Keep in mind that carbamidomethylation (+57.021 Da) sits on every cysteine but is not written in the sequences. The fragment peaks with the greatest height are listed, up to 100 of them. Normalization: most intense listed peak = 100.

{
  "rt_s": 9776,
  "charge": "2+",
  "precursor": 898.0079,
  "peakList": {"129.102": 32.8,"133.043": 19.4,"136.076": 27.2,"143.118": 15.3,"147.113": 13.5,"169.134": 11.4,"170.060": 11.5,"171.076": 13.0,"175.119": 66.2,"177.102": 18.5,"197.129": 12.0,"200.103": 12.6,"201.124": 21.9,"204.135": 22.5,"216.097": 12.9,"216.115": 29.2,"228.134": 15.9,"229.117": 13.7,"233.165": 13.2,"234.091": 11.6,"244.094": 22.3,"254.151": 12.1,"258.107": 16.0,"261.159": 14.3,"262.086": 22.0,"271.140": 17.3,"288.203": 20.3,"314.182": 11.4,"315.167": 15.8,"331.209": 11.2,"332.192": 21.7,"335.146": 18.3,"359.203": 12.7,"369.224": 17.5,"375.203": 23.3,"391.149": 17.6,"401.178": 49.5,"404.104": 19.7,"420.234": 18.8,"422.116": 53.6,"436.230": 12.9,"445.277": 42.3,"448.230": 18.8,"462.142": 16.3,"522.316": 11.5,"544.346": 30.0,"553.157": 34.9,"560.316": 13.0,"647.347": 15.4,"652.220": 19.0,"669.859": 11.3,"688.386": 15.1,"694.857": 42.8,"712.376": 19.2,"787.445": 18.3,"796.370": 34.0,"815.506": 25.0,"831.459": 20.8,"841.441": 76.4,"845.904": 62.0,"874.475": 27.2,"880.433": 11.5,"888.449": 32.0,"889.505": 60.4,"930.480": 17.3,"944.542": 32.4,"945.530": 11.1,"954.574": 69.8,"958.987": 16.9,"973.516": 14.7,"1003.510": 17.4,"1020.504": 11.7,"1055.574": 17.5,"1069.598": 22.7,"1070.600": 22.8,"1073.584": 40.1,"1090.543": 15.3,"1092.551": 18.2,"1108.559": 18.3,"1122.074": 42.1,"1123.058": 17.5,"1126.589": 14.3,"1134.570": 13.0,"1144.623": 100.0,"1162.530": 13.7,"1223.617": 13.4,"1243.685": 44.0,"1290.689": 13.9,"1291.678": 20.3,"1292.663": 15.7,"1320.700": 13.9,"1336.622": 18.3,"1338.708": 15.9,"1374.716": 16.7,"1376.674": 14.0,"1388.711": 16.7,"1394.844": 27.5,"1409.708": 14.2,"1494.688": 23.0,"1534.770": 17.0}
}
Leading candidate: REDLVIDTLPVQQLR (fairly confident, 90%)
Chemical formula: C78H135N23O25
Mass error: +0.7 ppm
Assigned peaks:
  841.441 b7
  954.574 y8
  175.119 y1
  401.178 b3
  1394.844 y12
  1070.600 y9 M+1
  1069.598 y9
  288.203 y2
  1055.574 b9
Looks chimeric with: CTCMVAEESAIVLQGK/2 at m/z 898.43, with y1 147.113, y2 204.135, b2 262.086, y3 332.192, b3 422.116, y4 445.277, y5 544.346, b4 553.157, b5 652.220, y9 944.542, y10 1073.584, y11 1144.623, y12 1243.685, y14 1534.770

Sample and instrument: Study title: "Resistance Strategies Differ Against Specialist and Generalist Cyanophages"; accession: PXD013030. Recorded for this sample: organism: Synechococcus; treatment: cyanophage infection. The protease here was trypsin. The instrument was Q Exactive, and the fragmentation method was HCD.